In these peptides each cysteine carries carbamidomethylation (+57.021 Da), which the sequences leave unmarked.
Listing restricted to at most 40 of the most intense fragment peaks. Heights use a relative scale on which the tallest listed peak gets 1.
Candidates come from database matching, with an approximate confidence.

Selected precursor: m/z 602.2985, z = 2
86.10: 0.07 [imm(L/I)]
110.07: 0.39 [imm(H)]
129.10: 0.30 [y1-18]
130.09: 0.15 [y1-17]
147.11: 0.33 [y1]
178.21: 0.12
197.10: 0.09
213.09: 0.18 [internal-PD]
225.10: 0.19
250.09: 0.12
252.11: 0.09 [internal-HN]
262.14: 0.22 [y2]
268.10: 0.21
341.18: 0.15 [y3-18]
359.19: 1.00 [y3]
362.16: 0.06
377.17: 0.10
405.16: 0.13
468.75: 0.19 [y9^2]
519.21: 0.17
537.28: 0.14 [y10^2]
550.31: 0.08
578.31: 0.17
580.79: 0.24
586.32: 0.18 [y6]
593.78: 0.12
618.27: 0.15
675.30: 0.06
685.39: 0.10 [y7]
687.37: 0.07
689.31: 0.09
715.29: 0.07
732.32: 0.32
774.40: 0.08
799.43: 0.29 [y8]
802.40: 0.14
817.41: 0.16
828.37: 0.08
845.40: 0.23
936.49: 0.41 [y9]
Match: [+42.0106]-SHHNVGGLPDK isolated at M+1 80%; alternatively [+42.0106]-SHHN[+0.9840]VGGLPDK 10%
Either deamidation, or the instrument picked a heavier isotope.
Neutral mass: 1202.582 Da (M+1 peak)

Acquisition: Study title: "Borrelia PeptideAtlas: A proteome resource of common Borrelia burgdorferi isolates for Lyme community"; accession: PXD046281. The sample material stems from Borreliella burgdorferi. Experimental condition: run type: fraction series; strain: B31-5A4; extract: total proteome, high pH reversed-phase fractionation; fraction: fraction 9.